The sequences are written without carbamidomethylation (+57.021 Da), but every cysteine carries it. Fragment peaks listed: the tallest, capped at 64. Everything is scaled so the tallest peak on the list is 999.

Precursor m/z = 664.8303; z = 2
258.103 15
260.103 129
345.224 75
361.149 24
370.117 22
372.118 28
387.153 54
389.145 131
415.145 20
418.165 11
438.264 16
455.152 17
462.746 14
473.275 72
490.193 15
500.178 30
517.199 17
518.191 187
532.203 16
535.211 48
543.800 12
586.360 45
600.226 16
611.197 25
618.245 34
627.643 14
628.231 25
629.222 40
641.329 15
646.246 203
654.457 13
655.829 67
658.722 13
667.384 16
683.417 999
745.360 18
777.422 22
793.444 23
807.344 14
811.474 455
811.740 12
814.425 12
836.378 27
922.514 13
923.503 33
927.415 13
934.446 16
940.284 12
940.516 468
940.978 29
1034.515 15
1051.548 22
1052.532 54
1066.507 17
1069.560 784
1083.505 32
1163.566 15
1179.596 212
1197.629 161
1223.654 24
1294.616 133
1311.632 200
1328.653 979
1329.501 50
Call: MQEEQPLQVAR 0.99
Formula: C55H93N17O19S
Monoisotopic mass: 1327.6554 Da
Share of listed intensity explained: 84%
Bonds covered: 9 of 10
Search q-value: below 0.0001
Protein: 26S proteasome regulatory subunit 7 homolog (PDIGIT_LOCUS4558, A0A9W4U9Z1)
Residues: 91-101
Organism: Periconia digitata
Observed mass: 1327.646 Da
Order not fixed by the main ion series: A10-R11
Annotated peaks: [(345.22, "y3"), (473.28, "y4"), (586.36, "y5"), (683.42, "y6"), (811.47, "y7"), (940.52, "y8"), (1069.56, "y9"), (1197.63, "y10"), (260.10, "b2"), (389.15, "b3"), (518.19, "b4"), (646.25, "b5"), (1083.51, "b9"), (922.51, "y8-H2O"), (923.50, "y8-NH3"), (1051.55, "y9-H2O"), (1052.53, "y9-NH3"), (1179.60, "y10-H2O"), (372.12, "b3-NH3"), (500.18, "b4-H2O"), (628.23, "b5-H2O"), (629.22, "b5-NH3"), (1066.51, "b9-NH3"), (361.15, "a3"), (490.19, "a4"), (655.83, "parent-H2O²⁺"), (1328.65, "parent")]

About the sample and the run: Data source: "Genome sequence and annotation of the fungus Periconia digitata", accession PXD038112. The sample is from Periconia digitata. Proteomic data were generated to support genome annotation of the fungus Periconia digitata, grown in several liquid media. Mycelium proteins were extracted sequentially with different buffers and analysed by LC-MS/MS. The sample: strain: Y3 (CNCM I-4278); material: mycelium. Digestion protease: trypsin. The experiment used timsTOF Pro as its mass spectrometer.